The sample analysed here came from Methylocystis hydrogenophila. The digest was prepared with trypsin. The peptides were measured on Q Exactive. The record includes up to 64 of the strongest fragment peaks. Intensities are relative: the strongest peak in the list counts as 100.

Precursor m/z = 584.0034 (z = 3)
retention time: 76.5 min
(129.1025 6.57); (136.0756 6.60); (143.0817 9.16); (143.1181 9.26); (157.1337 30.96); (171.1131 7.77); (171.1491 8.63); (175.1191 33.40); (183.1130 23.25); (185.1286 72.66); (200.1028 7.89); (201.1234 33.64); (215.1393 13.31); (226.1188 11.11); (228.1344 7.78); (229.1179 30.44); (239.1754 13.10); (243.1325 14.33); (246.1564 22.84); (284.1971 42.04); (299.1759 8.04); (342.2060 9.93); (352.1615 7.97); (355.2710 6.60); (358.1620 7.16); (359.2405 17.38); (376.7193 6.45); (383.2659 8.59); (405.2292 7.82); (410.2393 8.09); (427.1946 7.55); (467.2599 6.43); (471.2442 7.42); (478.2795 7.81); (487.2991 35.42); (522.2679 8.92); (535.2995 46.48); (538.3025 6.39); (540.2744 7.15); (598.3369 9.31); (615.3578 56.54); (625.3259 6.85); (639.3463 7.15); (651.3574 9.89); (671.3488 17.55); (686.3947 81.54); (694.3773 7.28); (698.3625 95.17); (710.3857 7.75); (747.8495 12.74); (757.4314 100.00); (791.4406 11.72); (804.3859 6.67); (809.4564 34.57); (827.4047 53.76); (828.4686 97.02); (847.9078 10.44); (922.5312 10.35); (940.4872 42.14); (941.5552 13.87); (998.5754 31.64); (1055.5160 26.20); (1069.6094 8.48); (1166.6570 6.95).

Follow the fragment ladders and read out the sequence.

The precursor, m/z 584.0034 with charge state 3+, has neutral mass 1748.988 Da.

Start at 19.018 (water plus a proton) and follow the y series from the C-terminus:
y1 175.1191: +156.1013 = R
y2 246.1564: +71.0373 = A
y3 359.2405: +113.0841 = L/I
y4 487.2991: +128.0586 = Q
y5 615.3578: +128.0587 = Q
y6 686.3947: +71.0369 = A
y7 757.4314: +71.0367 = A
y8 828.4686: +71.0372 = A
y9 941.5552: +113.0866 = L/I
y10 998.5754: +57.0202 = G
y11 1069.6094: +71.0340 = A
y12 1166.6570: +97.0476 = P
Between the last y ion and the whole peptide (MH+): 583.34 = a gap that this step does not resolve

Stepping through the b ions from the N-terminus, beginning from a proton (1.007):
b2 185.1286: +184.1213 = a gap consistent with A + L/I
b3 284.1971: +99.0685 = V
b4 383.2659: +99.0688 = V
b ion 809.4564: +426.1905 = a gap that this step does not resolve
b ion 922.5312: +113.0748 = L/I

b 383.2659 plus y 1166.6570 differs from the neutral mass plus two protons by 201.08 = a gap consistent with N + S

So far the sequence reads [184.1213 Da]VV[201.08 Da]PAGLAAAQQLAR, with masses in place of the unread parts. L stands for leucine or isoleucine, which have the same mass.

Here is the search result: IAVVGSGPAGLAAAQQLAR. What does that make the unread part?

IA accounts for the 184.1213 gap (calc. 184.121).
GSG accounts for the 201.08 gap (calc. 201.075).
Its calculated mass is 1748.990 Da, and the precursor gives 1748.988.

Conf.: 99%
Peak labels:
int. AA: 143.0817
int. AV-CO: 143.1181
a2: 157.1337
int. AV: 171.1131
y1: 175.1191
b2: 185.1286
int. AQ: 200.1028
int. GPA: 226.1188
y2: 246.1564
b3: 284.1971
a4: 355.2710
y3: 359.2405
b4: 383.2659
int. PAGLA: 410.2393
y4: 487.2991
y5-NH3: 598.3369
y5: 615.3578
y6: 686.3947
y7: 757.4314
b10-H2O: 791.4406
b10: 809.4564
y8: 828.4686
b11: 922.5312
y9: 941.5552
y10: 998.5754
y11: 1069.6094
y12: 1166.6570
Likely also present: LDLEYGGVFR, charge 2, m/z 584.80; its peaks: b2 229.1179, b4 471.2442, y4 478.2795, y5 535.2995, y6 698.3625, y7 827.4047, y8 940.4872, y9 1055.5160